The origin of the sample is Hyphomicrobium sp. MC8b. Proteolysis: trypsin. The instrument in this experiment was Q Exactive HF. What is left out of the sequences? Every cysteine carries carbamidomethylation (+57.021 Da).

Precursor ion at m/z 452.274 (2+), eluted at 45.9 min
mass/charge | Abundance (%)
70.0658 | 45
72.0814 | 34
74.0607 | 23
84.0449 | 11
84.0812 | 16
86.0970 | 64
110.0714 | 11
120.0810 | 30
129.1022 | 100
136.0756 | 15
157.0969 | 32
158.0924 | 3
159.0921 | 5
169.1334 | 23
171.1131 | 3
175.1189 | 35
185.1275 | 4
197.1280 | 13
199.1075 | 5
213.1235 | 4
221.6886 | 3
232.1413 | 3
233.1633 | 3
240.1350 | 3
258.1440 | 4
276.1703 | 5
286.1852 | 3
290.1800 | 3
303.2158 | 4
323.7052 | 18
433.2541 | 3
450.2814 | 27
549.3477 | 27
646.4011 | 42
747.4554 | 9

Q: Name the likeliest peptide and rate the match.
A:
1) GVTPVFKR [0.99]

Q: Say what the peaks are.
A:
y1	175.1189
y2	303.2158
y3	450.2814
y4	549.3477
y5	646.4011
y5 2+	323.7052
y6	747.4554
b2	157.0969
b3	258.1440
y1-NH3	158.0924
y2-NH3	286.1852
y3-NH3	433.2541
b3-H2O	240.1350
a2	129.1022
internal PV-CO	169.1334
internal TP-CO	171.1131
internal PV	197.1280
internal TP	199.1075
internal FK	276.1703
immonium P	70.0658
immonium V	72.0814
immonium T	74.0607
immonium K-NH3	84.0812
immonium F	120.0810

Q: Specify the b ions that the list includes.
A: b2 and b3.

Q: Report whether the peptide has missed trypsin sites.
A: 1; cleavage was missed after K7.